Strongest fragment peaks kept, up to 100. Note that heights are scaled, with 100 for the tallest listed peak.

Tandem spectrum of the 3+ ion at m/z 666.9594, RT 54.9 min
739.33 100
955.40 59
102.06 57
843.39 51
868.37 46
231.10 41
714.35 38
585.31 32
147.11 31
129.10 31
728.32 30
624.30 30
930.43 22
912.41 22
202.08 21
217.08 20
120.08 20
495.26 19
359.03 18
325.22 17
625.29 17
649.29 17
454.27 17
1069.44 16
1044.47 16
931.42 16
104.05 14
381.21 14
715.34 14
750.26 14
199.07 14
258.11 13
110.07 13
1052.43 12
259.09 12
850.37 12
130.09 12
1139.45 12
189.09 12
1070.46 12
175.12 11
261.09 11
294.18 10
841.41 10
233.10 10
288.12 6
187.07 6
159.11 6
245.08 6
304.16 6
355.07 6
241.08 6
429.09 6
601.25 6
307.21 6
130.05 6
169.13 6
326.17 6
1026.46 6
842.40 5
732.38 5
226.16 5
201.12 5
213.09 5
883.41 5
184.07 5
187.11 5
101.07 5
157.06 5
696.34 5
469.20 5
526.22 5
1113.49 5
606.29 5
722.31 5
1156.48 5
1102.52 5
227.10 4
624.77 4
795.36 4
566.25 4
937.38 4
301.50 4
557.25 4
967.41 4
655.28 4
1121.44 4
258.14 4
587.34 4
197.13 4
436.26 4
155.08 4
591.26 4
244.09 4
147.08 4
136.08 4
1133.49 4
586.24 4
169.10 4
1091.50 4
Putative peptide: KPVEMEESNSEDENSFK [99%]
Error: +2.0 ppm
Explained intensity: 72%
Bonds covered: 15 of 16
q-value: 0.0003
Protein match: MLLT1 super elongation complex subunit (MLLT1, A0A8V1A9J8)
Position in protein: 353-369
Organism: Gallus gallus
Measured neutral mass: 1997.856 Da
Interpreted peaks:
102.06 Imm-E
104.05 Imm-M
120.08 Imm-F
129.10 y1-H2O
130.09 y1-NH3
147.11 y1
169.13 int. PV-CO
184.07 int. SN-H2O
189.09 int. ES-CO
197.13 int. PV
199.07 int. ES-H2O
202.08 int. SN
217.08 int. ES
226.16 b2
231.10 int. EE-CO
233.10 int. EM-CO
241.08 int. EE-H2O
244.09 int. EN
245.08 int. ED
259.09 int. EE
261.09 int. EM
294.18 y2
307.21 b3-H2O
325.22 b3
326.17 int. PVE
381.21 y3
436.26 b4-H2O
454.27 b4
469.20 y8-H2O++
495.26 y4
526.22 y9-H2O++
557.25 b10-H2O++
566.25 b10++
585.31 b5
606.29 y5-H2O
624.30 y5
696.34 b6-H2O
714.35 b6
739.33 y6
843.39 b7
850.37 y7-H2O
868.37 y7
912.41 b8-H2O
930.43 b8
937.38 y8-H2O
955.40 y8
1026.46 b9-H2O
1044.47 b9
1069.44 y9
1113.49 b10-H2O
1139.45 y10-NH3
1156.48 y10

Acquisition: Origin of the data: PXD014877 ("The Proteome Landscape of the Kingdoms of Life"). Automated in-StageTip (PreOmics iST) lysis, reduction and alkylation at 95 °C, trypsin/LysC digestion; eukaryotic peptides fractionated into 8 high-pH reversed-phase fractions; nanoLC on uPAC micropillar columns, label-free DDA on Q Exactive HF-X. Proteolytic enzyme: trypsin. Ion dissociation was performed by HCD.